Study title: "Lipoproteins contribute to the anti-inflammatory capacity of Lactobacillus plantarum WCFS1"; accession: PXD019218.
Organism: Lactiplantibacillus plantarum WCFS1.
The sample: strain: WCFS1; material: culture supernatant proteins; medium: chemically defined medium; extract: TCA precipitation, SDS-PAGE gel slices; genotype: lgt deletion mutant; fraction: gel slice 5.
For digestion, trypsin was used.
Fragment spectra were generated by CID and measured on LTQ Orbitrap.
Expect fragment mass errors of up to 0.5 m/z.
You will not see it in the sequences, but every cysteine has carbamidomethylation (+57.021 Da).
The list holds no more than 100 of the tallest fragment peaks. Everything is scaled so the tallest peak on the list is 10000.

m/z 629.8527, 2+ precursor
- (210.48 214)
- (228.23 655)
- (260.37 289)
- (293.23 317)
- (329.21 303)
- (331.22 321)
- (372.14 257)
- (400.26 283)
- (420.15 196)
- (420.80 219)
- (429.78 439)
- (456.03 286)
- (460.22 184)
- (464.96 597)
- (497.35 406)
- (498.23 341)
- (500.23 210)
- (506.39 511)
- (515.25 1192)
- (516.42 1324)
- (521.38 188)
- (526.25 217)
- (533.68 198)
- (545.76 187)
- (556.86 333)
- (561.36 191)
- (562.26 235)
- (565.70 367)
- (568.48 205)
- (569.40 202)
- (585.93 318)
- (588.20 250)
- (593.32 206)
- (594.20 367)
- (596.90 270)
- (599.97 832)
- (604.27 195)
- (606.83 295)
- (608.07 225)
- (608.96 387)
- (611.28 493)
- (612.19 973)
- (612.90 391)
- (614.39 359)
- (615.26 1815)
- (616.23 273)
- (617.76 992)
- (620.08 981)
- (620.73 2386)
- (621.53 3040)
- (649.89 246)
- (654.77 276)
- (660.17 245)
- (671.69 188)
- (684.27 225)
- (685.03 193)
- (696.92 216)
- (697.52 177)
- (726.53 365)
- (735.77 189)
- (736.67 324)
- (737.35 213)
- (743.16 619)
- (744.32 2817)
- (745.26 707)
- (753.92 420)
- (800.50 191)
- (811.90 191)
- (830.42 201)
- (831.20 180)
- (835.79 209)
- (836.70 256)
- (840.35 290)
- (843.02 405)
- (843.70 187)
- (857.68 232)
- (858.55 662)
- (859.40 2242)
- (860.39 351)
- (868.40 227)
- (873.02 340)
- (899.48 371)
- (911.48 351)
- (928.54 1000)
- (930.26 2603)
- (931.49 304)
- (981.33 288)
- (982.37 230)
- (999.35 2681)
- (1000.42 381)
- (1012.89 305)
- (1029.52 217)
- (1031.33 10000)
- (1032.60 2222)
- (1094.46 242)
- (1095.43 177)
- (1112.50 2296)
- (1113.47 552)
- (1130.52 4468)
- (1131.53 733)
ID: KVTADEVNAAIK
Reliability: near certain, 99%
Lower-ranked matches: none
Mods: none; Formula: C54H95N15O19; Bonds covered: 10 of 11; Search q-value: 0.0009; From protein: Glyceraldehyde-3-phosphate dehydrogenase (gapB, F9UM10); Protein positions: 257-268; Measured neutral mass: 1257.691 Da; Residues the ladder does not order: N8-A9
Fragment assignments: {"331.22": "y3", "615.26": "y6", "744.32": "y7", "859.40": "y8", "930.26": "y9", "1031.33": "y10", "1130.52": "y11", "228.23": "b2", "329.21": "b3", "400.26": "b4", "515.25": "b5", "743.16": "b7", "928.54": "b9", "999.35": "b10", "1112.50": "b11", "840.35": "b8-NH3", "981.33": "b10-H2O", "1094.46": "b11-H2O", "516.42": "y5 or y10²⁺", "620.73": "p-H2O²⁺", "745.26": "y7 iso1", "860.39": "y8 iso1", "1000.42": "b10 iso1", "1131.53": "y11 iso1"}